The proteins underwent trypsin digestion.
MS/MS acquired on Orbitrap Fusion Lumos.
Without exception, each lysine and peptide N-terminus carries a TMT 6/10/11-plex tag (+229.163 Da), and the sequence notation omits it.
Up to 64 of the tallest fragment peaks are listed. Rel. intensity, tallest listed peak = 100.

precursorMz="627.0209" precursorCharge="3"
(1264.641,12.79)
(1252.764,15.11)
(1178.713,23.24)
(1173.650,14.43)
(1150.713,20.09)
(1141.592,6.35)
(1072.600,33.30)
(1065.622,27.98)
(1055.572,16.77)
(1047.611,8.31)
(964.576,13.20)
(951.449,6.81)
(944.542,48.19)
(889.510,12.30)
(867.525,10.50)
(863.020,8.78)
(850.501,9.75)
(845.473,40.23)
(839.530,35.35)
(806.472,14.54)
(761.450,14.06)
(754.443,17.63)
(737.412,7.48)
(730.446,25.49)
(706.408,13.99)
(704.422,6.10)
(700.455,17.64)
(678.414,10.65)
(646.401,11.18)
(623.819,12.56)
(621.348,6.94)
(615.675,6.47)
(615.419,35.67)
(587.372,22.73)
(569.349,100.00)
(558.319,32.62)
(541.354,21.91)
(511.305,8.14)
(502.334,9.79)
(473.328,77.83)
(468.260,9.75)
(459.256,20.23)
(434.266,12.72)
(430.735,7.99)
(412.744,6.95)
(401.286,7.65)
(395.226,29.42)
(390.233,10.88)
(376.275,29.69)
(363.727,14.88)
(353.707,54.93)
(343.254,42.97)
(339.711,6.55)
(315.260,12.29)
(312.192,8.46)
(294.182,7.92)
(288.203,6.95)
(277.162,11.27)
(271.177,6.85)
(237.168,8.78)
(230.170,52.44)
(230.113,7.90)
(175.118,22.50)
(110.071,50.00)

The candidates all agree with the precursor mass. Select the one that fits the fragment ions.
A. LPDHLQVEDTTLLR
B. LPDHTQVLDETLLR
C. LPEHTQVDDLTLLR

C = LPEHTQVDDLTLLR.

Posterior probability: 99%
Matched peaks: 110.071 [imm(H)], 175.118 [y1], 230.113 [internal TQ], 230.170 [tag ion], 271.177 [y2-NH3], 288.203 [y2], 315.260 [a1], 343.254 [b1], 353.707 [b4++], 395.226 [b5-H2O++], 401.286 [y3], 459.256 [b6-H2O++], 468.260 [b6++], 502.334 [y4], 541.354 [a3], 569.349 [b3], 615.419 [y5], 621.348 [precursor-NH3+++], 623.819 [b9-H2O++], 678.414 [a4], 706.408 [b4], 730.446 [y6], 845.473 [y7], 944.542 [y8], 1055.572 [y9-NH3], 1072.600 [y9], 1173.650 [y10], 1264.641 [b9]